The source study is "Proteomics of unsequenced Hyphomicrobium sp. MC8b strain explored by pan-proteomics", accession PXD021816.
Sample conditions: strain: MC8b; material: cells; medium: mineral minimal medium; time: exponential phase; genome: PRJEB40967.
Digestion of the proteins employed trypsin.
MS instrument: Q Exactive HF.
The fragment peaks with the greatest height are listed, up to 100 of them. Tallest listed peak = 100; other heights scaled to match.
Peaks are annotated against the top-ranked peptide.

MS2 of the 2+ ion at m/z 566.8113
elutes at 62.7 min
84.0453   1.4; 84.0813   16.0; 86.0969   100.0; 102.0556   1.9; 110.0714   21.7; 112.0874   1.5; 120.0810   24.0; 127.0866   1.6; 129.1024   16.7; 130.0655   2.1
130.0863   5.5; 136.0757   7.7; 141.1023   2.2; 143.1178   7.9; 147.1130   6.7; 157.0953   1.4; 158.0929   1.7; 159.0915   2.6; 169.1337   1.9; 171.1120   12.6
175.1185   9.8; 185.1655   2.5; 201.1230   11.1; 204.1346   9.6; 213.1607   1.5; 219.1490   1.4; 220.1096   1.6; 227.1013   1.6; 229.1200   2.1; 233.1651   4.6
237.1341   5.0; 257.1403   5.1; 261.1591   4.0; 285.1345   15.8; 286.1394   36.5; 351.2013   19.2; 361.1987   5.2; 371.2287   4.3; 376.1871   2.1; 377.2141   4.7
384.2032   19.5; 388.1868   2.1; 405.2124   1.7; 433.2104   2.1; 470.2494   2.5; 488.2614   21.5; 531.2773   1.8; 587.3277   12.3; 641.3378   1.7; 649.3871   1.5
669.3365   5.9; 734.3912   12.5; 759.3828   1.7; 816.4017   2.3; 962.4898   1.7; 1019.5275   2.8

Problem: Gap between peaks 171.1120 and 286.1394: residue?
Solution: Taking the difference yields 115.0274, in agreement with aspartate (D), residue mass 115.0269.

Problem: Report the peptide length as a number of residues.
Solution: Residue count: 10.

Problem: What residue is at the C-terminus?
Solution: Lysine, written K.

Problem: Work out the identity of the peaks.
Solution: 86.0969 = L/I immonium | 286.1394 = b3 | 120.0810 = F immonium | 110.0714 = H immonium | 488.2614 = y4 | 384.2032 = int(FVH) | 351.2013 = y3 | 129.1024 = y1-H2O | 84.0813 = K-NH3 immonium | 285.1345 = int(HF) | 171.1120 = b2 | 734.3912 = y6 | 587.3277 = y5 | 204.1346 = y2 | 143.1178 = a2 | 147.1130 = y1 | 130.0863 = y1-NH3 | 257.1403 = int(HF-CO) | 237.1341 = int(VH) | 233.1651 = int(LF-CO) | 261.1591 = int(LF) | 1019.5275 = y9 | 470.2494 = y4-H2O | 376.1871 = int(DLF)

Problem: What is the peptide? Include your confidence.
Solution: LGDLFVHFGK
Conf.: firm, 99%
Alternative assignments: none

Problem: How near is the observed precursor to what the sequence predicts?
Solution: The error is +0.3 ppm, given a calculated m/z of 566.8111.